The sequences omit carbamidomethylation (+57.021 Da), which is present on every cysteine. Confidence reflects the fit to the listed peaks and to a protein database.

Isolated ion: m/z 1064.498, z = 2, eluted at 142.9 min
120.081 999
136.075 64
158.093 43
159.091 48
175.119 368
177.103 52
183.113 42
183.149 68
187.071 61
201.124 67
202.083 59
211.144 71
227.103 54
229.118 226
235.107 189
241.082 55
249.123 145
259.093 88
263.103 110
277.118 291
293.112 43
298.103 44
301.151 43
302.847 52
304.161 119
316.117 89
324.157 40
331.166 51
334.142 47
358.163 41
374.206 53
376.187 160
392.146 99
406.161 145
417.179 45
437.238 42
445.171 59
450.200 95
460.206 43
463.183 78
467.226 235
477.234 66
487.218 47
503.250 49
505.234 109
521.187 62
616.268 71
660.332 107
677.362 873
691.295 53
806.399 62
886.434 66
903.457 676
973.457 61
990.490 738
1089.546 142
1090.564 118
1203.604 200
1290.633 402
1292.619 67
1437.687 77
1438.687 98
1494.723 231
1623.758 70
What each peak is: 175.119 -> y_1 | 304.161 -> y_2 | 467.226 -> y_3 | 677.362 -> y_5 | 806.399 -> y_6 | 903.457 -> y_7 | 990.490 -> y_8 | 1203.604 -> y_10 | 1290.633 -> y_11 | 1494.723 -> y_13 | 1623.758 -> y_14 | 229.118 -> b_2 | 376.187 -> b_3 | 505.234 -> b_4 | 691.295 -> b_6 | 158.093 -> y_1-NH3 | 450.200 -> y_3-NH3 | 660.332 -> y_5-NH3 | 886.434 -> y_7-NH3 | 973.457 -> y_8-NH3 | 487.218 -> b_4-H2O | 616.268 -> b_5-H2O | 201.124 -> a_2 | 477.234 -> a_4 | 183.149 -> internal PI-CO | 187.071 -> internal EG | 202.083 -> internal SN | 211.144 -> internal PI | 227.103 -> internal PE | 235.107 -> internal FS | 241.082 -> internal EE-H2O | 249.123 -> internal FE-CO | 259.093 -> internal EE | 263.103 -> internal DF | 277.118 -> internal FE | 293.112 -> internal YE | 301.151 -> internal SNV | 324.157 -> internal PEP | 334.142 -> internal EGF | 374.206 -> internal PIY | 392.146 -> internal DFE | 406.161 -> internal FEE | 437.238 -> internal PEPI | 463.183 -> internal FEEG | 503.250 -> internal EPIY | 521.187 -> internal DFEE | 120.081 -> imm F | 136.075 -> imm Y
Sequence: LDFEEGFSNVSPEPIYER, probability 99%
PTMs: none
Explained intensity: 88%
Bond coverage: 14 of 17
Source protein: Bifunctional protein HldE (hldE, B4EW46)
Position in protein: 119-136
Taxon: Proteus mirabilis
Neutral mass: 2126.981 Da

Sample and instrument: Species listed for the study: Candida albicans and Proteus mirabilis HI4320. Experimental condition: strain: HI4320; medium: KBM cell culture medium; treatment: none (unconditioned medium); time: 5 h. The proteins were cleaved with trypsin. Note that the instrument was Q Exactive HF.